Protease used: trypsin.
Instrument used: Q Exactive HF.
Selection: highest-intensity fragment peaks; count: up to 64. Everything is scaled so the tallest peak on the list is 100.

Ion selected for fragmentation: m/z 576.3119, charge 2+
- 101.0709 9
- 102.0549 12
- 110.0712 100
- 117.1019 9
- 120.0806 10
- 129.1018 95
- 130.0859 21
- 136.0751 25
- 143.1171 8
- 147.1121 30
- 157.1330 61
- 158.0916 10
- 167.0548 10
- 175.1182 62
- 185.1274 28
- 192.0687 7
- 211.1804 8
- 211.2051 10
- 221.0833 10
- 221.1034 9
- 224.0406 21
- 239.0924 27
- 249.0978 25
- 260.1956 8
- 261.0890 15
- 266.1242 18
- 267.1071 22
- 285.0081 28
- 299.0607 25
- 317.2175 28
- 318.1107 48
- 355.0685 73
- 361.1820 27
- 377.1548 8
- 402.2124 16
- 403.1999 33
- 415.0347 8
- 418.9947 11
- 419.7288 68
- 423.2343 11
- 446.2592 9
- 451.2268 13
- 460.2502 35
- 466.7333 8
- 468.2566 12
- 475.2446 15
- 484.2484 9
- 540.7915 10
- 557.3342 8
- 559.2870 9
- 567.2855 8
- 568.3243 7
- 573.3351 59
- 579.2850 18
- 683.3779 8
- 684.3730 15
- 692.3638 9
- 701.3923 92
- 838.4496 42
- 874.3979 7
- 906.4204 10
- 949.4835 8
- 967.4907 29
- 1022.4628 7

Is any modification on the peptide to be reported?
No, none.

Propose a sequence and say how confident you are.
ALEHQIVGER
Confidence: confident

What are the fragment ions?
110.0712 H immonium, 701.3923 y6, 419.7288 y7²⁺, 175.1182 y1, 157.1330 a2, 573.3351 y5, 838.4496 y7, 460.2502 y4, 967.4907 y8, 185.1274 b2, 361.1820 y3, 249.0978 int EH-H2O, 267.1071 int EH, 266.1242 int HQ, 579.2850 b5, 475.2446 y8-H2O²⁺, 451.2268 b4, 102.0549 E immonium, 423.2343 a4, 158.0916 y1-NH3, 540.7915 y9²⁺, 101.0709 Q immonium, 692.3638 b6, 484.2484 y8²⁺, 683.3779 y6-H2O, 949.4835 y8-H2O